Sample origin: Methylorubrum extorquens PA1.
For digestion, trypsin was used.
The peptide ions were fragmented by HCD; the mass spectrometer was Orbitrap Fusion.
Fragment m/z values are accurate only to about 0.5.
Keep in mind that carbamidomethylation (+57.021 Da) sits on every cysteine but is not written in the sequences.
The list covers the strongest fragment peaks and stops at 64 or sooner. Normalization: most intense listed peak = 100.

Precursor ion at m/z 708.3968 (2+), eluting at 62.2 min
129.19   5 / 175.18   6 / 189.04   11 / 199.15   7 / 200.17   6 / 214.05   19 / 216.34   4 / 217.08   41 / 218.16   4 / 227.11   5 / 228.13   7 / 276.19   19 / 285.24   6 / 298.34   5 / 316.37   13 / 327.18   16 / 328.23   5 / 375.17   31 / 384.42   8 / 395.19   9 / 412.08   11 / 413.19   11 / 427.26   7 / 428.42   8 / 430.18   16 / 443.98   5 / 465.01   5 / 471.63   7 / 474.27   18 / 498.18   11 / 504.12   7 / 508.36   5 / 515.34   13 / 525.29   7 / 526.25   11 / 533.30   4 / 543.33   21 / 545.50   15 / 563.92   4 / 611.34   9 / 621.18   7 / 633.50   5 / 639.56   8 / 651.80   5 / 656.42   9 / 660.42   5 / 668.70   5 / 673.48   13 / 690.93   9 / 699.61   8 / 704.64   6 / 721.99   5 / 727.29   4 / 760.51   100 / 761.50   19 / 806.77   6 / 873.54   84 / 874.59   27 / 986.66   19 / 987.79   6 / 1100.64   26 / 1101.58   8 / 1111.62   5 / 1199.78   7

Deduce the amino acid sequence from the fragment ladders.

Precursor record: m/z 708.3968 | charge 2+ | neutral mass 1414.779 Da.

y ladder, read from the C-terminal end, beginning with water plus a proton (19.018):
y1 175.18: +156.16 = R
y2 276.19: +101.01 = T
y3 375.17: +98.98 = V
y4 474.27: +99.10 = V
y5 545.50: +71.23 = A
y6 673.48: +127.98 = K/Q
y7 760.51: +87.03 = S
y8 873.54: +113.03 = L/I
y9 986.66: +113.12 = L/I
y10 1100.64: +113.98 = N
y11 1199.78: +99.14 = V
From the final y ion to the full peptide (MH+): 216.01 = a gap that could be D + T, or E + S

Reading from the N-terminal end, the b series starts at a proton (1.007):
b2 217.08: +216.07 = a gap that could be D + T, or E + S
b3 316.37: +99.29 = V
b4 430.18: +113.81 = N
b5 543.33: +113.15 = L/I
b6 656.42: +113.09 = L/I

That gives <gap 216.07>VNLLS(K/Q)AVVTR; these steps do not settle the rest. Mass does not tell L from I, so L stands for either.

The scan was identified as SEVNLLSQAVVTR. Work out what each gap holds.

216.07: SE, 216.075 by calculation
The whole peptide comes to 1414.778 Da, against 1414.779 measured.

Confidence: almost certain
Peaks accounted for: y1 (175.18), y2 (276.19), y3 (375.17), y4 (474.27), y5 (545.50), y6 (673.48), y7 (760.51), y8 (873.54), y9 (986.66), y10 (1100.64), y11 (1199.78), b2 (217.08), b3 (316.37), b4 (430.18), b5 (543.33), b6 (656.42), y8-18(2+) (428.42), b2-18 (199.15), b4-18 (412.08), b5-18 (525.29), b5-17 (526.25), a2 (189.04), a5 (515.34), precursor-18(2+) (699.61), y7 M+1 (761.50), y8 M+1 (874.59), y9 M+1 (987.79), y10 M+1 (1101.58)